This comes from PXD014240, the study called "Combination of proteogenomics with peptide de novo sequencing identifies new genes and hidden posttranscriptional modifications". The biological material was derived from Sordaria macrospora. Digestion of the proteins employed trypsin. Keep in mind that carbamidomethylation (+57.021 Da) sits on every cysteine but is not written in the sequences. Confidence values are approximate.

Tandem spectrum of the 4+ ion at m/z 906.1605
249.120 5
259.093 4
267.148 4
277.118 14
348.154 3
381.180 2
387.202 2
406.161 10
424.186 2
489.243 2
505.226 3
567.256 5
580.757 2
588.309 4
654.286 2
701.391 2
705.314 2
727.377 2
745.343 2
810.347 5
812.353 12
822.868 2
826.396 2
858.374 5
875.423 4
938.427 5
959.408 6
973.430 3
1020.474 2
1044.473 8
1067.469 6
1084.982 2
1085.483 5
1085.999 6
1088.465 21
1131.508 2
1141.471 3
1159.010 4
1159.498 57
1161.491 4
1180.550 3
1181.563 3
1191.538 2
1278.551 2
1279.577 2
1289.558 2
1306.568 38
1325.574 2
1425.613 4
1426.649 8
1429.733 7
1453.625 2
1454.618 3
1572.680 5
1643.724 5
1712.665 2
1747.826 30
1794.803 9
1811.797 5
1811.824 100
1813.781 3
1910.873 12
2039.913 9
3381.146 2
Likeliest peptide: DGPEREQFEAFFEEVPAAFTEQEKNEWM[+15.9949]SK (99%)
PTMs: oxidation on M28
Molecular formula: C161H229N39O55S
Calculated mass: 3620.6042 Da
Bonds covered: 17 of 29
Protein match: MGS-like domain-containing protein (SMACR_05730, A0A8S8ZBR0)
Species: Sordaria macrospora
Measured neutral mass: 3620.613 Da
Marked peaks:
249.12	internal FT
259.09	internal EE
277.12	internal FE
348.15	internal FEA
381.18	y3
387.20	internal PAAF
406.16	internal FEE
424.19	internal FFE
505.23	internal FEEV
567.26	y4
654.29	y10-NH3^2
810.35	y6
812.35	b7
938.43	y7
959.41	b8
1020.47	y17^2
1067.47	y8
1084.98	y18^2
1088.47	b9
1141.47	b10-H2O
1159.50	b10
1289.56	b11-NH3
1306.57	b11
1425.61	y11
1453.63	b12
1454.62	b25-H2O^2
1572.68	y12
1643.72	y13
1747.83	y15-CH4SO
1794.80	y15-NH3
1811.82	y15
1910.87	y16
2039.91	y17